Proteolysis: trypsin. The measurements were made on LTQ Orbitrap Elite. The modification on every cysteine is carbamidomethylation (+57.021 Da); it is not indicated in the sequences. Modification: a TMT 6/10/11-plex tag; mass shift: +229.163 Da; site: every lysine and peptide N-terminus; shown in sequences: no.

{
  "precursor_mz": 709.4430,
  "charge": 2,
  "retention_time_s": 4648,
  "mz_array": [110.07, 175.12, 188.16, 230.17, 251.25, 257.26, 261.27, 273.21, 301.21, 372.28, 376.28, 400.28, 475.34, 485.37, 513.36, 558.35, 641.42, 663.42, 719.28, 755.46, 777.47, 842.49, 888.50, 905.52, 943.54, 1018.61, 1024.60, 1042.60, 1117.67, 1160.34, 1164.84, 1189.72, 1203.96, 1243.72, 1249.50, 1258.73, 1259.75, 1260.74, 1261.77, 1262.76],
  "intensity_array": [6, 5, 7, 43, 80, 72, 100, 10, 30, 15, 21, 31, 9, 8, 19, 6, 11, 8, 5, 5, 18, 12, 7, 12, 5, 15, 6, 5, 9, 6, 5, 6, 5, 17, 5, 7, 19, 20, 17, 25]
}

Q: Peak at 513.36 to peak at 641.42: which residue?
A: Gap: 128.06 | Match: glutamine (Q) | Residue mass: 128.06

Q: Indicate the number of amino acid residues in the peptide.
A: 9 residues.

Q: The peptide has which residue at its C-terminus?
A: That is lysine (K).

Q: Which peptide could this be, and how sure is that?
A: AVIQNSTVK
Estimated confidence: 0.99
Other candidates: nothing close

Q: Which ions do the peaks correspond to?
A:
whole tag 230.17
a(1) 273.21
b(1) 301.21
a(2) 372.28
y(1) 376.28
b(2) 400.28
y(2) 475.34
a(3) 485.37
b(3) 513.36
b(4) 641.42
y(4) 663.42
b(5) 755.46
y(5) 777.47
b(6) 842.49
y(6)-NH3 888.50
y(6) 905.52
b(7) 943.54
y(7) 1018.61
b(8)-H2O 1024.60
b(8) 1042.60
y(8) 1117.67

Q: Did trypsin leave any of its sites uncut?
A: There are none.

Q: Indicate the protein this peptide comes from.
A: A-kinase anchor protein 2 C-terminal domain-containing protein (MGAL_10B064131, A0A8B6H5M6), residues 724 to 732.

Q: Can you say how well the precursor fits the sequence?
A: Theory gives m/z 709.4426; the error is then +0.6 ppm.

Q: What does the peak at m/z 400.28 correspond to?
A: At m/z 400.28 the ion is b(2), which denotes the first 2 residues (AV), charge 1+.